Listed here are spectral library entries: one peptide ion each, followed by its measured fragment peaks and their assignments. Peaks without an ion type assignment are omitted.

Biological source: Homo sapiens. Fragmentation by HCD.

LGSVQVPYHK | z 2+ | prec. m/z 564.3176
110.072:149 [immonium H]
129.103:46 [y1-H2O]
130.087:51 [y1-NH3]
147.113:91 [y1]
159.113:166 [internal SV-CO]
171.114:189 [b2]
187.108:51 [internal SV]
200.140:60 [internal VQ-CO]
228.135:123 [internal VQ]
240.135:244 [b3-H2O]
258.146:204 [b3]
266.162:146 [y2-H2O]
284.173:269 [y2]
315.168:75 [internal SVQ]
339.204:100 [b4-H2O]
372.189:49 [internal GSVQ]
377.703:56 [y6-NH3^2]
398.184:149 [internal PYH]
447.235:63 [y3]
485.273:46 [b5]
507.777:64 [y9^2]
526.282:104 [y4-H2O]
544.290:999 [y4]
566.331:45 [b6-H2O]
643.359:330 [y5]
754.392:309 [y6-NH3]
771.416:241 [y6]
870.488:101 [y7]
957.516:115 [y8]
1014.541:215 [y9]
Reliability: high, 99%

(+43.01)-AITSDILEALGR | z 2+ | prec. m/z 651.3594
115.050:185 [b1]
157.133:159 [internal AL-CO]
158.092:52 [y1-NH3]
175.119:175 [y1]
185.128:104 [internal AL]
187.144:88 [internal IT-CO]
200.139:161 [a2]
215.114:82 [y2-NH3]
215.139:116 [internal IT]
228.134:699 [b2]
232.140:368 [y2]
286.103:135 [internal TSD-H2O]
304.114:277 [internal TSD]
311.171:200 [b3-H2O]
314.171:89 [internal LEA]
328.198:59 [y3-NH3]
329.182:259 [b3]
345.224:142 [y3]
398.203:104 [b4-H2O]
416.261:456 [y4]
417.198:165 [internal ITSD]
513.230:102 [b5-H2O]
531.241:117 [b5]
545.304:468 [y5]
644.325:101 [b6]
658.388:809 [y6]
757.410:62 [b7]
771.473:587 [y7]
886.502:476 [y8]
957.489:113 [b9]
973.531:848 [y9]
1056.567:80 [y10-H2O]
1074.578:999 [y10]
1187.662:65 [y11]
Reliability: high, 99%

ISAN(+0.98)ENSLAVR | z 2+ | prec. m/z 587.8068
102.055:157 [immonium E]
131.081:264 [internal SA-CO]
159.076:180 [internal SA]
173.128:611 [a2]
175.119:822 [y1]
183.112:614 [b2-H2O]
201.123:638 [b2]
217.079:152 [internal N(+0.98)E-CO]
245.076:216 [internal N(+0.98)E]
254.149:251 [b3-H2O]
274.187:149 [y2]
345.223:382 [y3]
458.308:183 [y4]
545.341:271 [y5]
659.383:737 [y6]
788.424:567 [y7]
903.451:999 [y8]
974.486:808 [y9]
1043.517:136 [y10-H2O]
1061.520:880 [y10]
Reliability: high, 99%

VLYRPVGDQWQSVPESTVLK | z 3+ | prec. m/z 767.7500
129.103:44 [y1-H2O]
147.113:48 [y1]
159.092:408 [immonium W]
185.166:136 [a2]
213.160:78 [b2]
227.103:64 [internal PE]
314.136:63 [internal PES]
315.143:58 [internal QW]
387.225:150 [y7^2]
514.253:88 [internal PESTV]
514.782:51 [b9^2]
532.326:122 [b4]
547.346:97 [y5]
607.822:94 [b10^2]
627.337:70 [internal PESTVL]
671.851:62 [b11^2]
706.363:103 [b12-H2O^2]
715.366:61 [b12^2]
728.449:95 [b6]
773.443:999 [y7]
872.512:121 [y8]
900.496:262 [b8]
959.544:371 [y9]
1028.555:535 [b9]
1070.579:93 [y10-NH3]
1087.600:89 [y10]
1186.642:55 [a10]
1214.636:180 [b10]
Reliability: high, 99%